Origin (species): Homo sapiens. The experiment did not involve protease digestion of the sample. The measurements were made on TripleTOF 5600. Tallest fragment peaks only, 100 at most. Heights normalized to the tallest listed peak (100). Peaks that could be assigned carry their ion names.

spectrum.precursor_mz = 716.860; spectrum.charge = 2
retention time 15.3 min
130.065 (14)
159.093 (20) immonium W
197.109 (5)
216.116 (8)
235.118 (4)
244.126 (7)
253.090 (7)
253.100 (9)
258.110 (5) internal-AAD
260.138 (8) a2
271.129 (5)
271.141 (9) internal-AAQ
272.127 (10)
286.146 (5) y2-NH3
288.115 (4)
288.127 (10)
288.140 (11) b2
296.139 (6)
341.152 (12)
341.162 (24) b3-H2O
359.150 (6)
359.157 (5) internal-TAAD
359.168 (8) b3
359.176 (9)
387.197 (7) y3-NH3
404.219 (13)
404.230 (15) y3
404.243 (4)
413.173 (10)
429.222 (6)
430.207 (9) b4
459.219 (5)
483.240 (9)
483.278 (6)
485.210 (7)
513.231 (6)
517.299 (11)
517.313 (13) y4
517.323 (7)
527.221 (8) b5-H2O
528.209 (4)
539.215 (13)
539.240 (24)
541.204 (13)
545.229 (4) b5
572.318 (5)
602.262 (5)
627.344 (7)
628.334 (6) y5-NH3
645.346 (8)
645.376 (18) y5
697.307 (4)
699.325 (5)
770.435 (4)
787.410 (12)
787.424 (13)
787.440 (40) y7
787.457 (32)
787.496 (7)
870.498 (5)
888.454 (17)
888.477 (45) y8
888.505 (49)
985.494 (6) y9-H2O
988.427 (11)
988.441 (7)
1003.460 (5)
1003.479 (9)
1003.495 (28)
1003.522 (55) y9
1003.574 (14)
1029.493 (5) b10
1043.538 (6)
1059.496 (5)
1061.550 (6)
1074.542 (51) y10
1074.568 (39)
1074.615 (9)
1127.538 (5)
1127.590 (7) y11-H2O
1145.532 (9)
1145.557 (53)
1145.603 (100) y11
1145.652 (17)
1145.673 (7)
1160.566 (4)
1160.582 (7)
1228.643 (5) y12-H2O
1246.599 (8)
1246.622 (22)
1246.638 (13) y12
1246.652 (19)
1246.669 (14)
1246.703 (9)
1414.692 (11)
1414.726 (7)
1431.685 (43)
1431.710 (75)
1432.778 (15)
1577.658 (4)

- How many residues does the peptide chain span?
  13 residues long.

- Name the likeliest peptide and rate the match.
  WTAADTAAQITQR
Confidence in the match: 0.99

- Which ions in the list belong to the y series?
  y3, y4, y5, y7, y8, y9, y10, y11 and y12.

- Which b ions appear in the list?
  b2, b3, b4, b5 and b10.

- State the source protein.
  HLA class I histocompatibility antigen, B alpha chain (HLA-B, P01889), residues 157 to 169; number of other genes with the same peptide: 1.